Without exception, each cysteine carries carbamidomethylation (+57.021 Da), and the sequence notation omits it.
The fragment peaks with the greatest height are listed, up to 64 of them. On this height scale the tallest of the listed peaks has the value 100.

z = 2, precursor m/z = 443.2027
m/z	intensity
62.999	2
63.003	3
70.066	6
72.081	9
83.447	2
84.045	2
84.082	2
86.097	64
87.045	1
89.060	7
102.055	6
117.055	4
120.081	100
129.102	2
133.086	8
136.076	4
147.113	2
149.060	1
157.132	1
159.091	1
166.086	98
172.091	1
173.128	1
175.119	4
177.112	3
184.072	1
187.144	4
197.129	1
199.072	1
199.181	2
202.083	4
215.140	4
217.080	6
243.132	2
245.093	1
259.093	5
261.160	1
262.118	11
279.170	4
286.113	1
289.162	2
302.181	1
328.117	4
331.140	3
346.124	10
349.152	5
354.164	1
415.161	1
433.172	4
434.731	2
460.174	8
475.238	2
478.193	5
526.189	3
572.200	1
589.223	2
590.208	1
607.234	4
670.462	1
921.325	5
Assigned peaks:
y1 166.086
y2 279.170
b2 262.118
b3 349.152
b4 478.193
b5 607.234
y2-H2O 261.160
b2-NH3 245.093
b3-H2O 331.140
b5-H2O 589.223
b5-NH3 590.208
internal NS-H2O 184.072
internal SE-H2O 199.072
internal NS 202.083
internal EL-CO 215.140
internal SE 217.080
internal EL 243.132
internal EE 259.093
internal SEE 346.124
immonium E-H2O 84.045
immonium L/I 86.097
immonium E 102.055
immonium F 120.081
Best candidate: FNSEELF
Assignment confidence: very high
Alternatives: none
PTMs: none
Elemental formula: C41H56N8O14
Share of listed intensity explained: 76%
Bond coverage: 5 of 6
Observed mass: 884.391 Da

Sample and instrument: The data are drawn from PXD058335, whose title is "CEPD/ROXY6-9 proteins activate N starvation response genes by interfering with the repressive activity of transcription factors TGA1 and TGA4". Organism(s): Arabidopsis thaliana. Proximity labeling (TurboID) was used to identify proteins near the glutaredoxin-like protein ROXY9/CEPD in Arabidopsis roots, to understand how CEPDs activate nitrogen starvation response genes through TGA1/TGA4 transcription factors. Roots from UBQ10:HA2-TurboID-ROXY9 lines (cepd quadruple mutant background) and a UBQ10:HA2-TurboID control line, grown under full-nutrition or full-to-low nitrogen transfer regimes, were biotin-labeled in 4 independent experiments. Sample conditions: strain: Col-0; material: root; treatment: biotin 150 µM, 1 h; extract: streptavidin pull-down of biotinylated proteins. Enzyme used for proteolysis: trypsin. Instrument used: Q Exactive HF. Fragments with a clear isotope pattern were recalculated as singly charged ions.